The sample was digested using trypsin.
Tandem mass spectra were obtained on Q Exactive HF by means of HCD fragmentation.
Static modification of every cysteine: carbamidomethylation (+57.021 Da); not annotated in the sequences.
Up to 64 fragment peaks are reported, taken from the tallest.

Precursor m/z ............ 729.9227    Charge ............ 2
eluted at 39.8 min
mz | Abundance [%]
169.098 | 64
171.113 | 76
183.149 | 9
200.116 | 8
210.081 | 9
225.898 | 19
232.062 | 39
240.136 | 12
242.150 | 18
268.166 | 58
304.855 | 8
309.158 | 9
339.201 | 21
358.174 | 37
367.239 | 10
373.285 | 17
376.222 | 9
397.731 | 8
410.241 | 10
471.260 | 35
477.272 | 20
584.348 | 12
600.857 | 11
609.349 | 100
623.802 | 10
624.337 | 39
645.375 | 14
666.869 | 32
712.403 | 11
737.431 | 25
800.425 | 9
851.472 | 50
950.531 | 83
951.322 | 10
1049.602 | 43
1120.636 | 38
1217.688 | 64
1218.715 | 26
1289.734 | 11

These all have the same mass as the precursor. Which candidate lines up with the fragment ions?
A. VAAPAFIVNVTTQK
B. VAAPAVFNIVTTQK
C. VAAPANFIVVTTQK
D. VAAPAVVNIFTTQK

D. Match counts for b and y ions: 10 for A, 11 for B, 10 for C and 14 for D.

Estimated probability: 99%
Labelled peaks:
  609.349 y11(2+)
  950.531 y8
  171.113 b2
  1217.688 y11
  169.098 internal AP
  268.166 internal PAV
  851.472 y7
  1049.602 y9
  624.337 y5
  1120.636 y10
  737.431 y6
  339.201 b4
  477.272 y4
  242.150 b3
  240.136 internal AAP
  410.241 b5
  376.222 y3